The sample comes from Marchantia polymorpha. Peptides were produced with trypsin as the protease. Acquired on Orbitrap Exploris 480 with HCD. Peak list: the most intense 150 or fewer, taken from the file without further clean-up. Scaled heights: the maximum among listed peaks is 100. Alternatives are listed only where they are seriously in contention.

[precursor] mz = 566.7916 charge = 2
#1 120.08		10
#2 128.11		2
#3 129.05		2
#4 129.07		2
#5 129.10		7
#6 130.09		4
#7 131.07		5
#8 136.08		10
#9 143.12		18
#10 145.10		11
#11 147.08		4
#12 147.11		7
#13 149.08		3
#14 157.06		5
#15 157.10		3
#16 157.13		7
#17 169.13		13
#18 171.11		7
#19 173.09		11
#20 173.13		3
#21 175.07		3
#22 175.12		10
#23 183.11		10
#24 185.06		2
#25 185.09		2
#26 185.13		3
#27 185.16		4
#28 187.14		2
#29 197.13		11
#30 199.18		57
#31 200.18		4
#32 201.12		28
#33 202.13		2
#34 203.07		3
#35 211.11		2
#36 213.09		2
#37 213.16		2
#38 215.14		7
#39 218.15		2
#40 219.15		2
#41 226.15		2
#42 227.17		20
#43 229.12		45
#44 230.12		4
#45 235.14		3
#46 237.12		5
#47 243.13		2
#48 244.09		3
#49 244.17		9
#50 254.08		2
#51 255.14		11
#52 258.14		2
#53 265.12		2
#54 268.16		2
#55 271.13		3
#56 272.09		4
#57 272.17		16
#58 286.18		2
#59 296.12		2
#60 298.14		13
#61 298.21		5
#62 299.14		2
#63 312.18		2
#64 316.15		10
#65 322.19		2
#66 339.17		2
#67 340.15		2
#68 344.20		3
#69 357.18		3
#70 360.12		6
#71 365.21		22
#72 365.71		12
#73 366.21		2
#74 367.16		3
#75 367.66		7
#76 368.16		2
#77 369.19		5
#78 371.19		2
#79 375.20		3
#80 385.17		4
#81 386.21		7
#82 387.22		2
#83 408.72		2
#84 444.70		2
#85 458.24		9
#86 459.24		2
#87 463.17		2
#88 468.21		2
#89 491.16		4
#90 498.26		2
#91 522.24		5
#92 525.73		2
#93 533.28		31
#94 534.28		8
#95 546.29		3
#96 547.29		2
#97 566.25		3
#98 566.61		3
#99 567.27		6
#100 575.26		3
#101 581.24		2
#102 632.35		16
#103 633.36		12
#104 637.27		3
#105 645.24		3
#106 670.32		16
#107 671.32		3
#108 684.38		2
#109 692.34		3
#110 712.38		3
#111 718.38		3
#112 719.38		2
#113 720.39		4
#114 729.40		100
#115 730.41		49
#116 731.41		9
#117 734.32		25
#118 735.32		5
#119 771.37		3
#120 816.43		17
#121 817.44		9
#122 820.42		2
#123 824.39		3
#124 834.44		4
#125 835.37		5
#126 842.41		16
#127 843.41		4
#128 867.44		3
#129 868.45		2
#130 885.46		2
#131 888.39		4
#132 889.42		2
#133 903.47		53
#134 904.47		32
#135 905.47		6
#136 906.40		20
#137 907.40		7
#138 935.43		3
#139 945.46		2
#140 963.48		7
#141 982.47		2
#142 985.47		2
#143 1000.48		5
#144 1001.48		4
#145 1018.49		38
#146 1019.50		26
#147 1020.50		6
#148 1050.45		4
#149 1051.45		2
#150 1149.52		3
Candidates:
- LIATPDM(ox)MPK: fairly confident
- LIATPDMM(ox)PK: doubtful
Modifications: oxidation on M7; Calculated monoisotopic mass: 1131.5668 Da; Precursor mass error: +1.6 ppm
Assigned peaks (best match):
199.18 → a2
734.32 → y6
227.17 → b2
906.40 → y8
670.32 → y6-CH4SO
842.41 → y8-CH4SO
244.17 → y2
458.24 → y4-CH4SO
147.11 → y1
129.10 → y1-H2O
367.66 → y6 2+
907.40 → y8 isotope
835.37 → y7
298.21 → b3
522.24 → y4
735.32 → y6 isotope
843.41 → y8-CH4SO isotope
200.18 → a2 isotope
888.39 → y8-H2O
130.09 → y1-NH3
671.32 → y6-CH4SO isotope
375.20 → y3
771.37 → y7-CH4SO
637.27 → y5
444.70 → y8-H2O 2+
459.24 → y4-CH4SO isotope
368.16 → y6 2+ isotope
226.15 → y2-H2O
889.42 → b8
Probable second peptide in the scan: IDSSPVFNPR, 2+, precursor 566.29. Ions: y1 175.12, b2 229.12, y2 272.17, b3 316.15, y3 386.21, y4 533.28, y5 632.35, y6 729.40, y7 816.43, y8 903.47, y9 1018.49